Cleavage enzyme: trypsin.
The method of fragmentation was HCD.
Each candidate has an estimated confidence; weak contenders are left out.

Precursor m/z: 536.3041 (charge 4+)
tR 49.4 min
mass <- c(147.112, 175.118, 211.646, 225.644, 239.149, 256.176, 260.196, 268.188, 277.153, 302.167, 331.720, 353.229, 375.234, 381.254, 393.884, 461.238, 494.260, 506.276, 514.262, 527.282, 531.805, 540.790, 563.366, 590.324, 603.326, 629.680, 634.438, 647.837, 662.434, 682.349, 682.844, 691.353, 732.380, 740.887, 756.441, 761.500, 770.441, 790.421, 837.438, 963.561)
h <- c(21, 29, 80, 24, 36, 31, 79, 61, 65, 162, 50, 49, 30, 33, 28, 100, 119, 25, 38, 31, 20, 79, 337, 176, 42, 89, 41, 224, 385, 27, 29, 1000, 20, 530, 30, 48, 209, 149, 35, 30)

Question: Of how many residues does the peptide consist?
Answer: Length: 19 residues.

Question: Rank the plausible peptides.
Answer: VRPPIVVSDVSRPHPMTVR (prob. 99%)

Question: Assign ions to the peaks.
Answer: y1 at 175.12, b4 2+ at 225.64, b2-NH3 at 239.15, b2 at 256.18, y5 2+ at 302.17, b6 2+ at 331.72, b3 at 353.23, y3 at 375.23, b7 2+ at 381.25, y10 3+ at 393.88, y12 3+ at 461.24, y13 3+ at 494.26, y4 at 506.28, y14 3+ at 527.28, p-H2O 4+ at 531.81, y9 2+ at 540.79, b5 at 563.37, y10 2+ at 590.32, y5 at 603.33, y17 3+ at 629.68, a6 at 634.44, y11 2+ at 647.84, b6 at 662.43, y12-H2O 2+ at 682.35, y12-NH3 2+ at 682.84, y12 2+ at 691.35, y13-NH3 2+ at 732.38, y13 2+ at 740.89, b7 at 761.50, b14 2+ at 770.44, y14 2+ at 790.42, y7 at 837.44, b9 at 963.56

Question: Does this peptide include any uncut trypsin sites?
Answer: None were missed.

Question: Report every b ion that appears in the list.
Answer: b2, b3, b4, b5, b6, b7, b9 and b14.

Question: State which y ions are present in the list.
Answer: y1, y3, y4, y5, y7, y9, y10, y11, y12, y13, y14 and y17.